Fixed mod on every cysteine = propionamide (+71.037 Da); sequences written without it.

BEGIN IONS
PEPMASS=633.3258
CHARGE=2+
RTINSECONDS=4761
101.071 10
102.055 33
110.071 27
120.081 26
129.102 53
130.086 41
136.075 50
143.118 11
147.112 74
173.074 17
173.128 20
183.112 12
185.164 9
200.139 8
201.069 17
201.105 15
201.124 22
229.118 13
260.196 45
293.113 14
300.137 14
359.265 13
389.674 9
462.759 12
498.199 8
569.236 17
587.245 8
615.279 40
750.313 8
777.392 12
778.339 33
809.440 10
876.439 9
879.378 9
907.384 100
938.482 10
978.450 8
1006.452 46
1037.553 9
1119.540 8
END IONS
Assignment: not identified
Precursor neutral mass: 1264.637 Da

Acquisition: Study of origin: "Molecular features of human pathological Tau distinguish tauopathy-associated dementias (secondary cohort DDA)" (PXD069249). The analysed material came from Homo sapiens. Conditions of this sample: material: brain tissue, Brodmann area 39; extract: sarkosyl-insoluble fraction; clinical group: corticobasal degeneration. Protease for the digest: trypsin. The mass spectrometer used was Q Exactive HF, with HCD as the fragmentation method.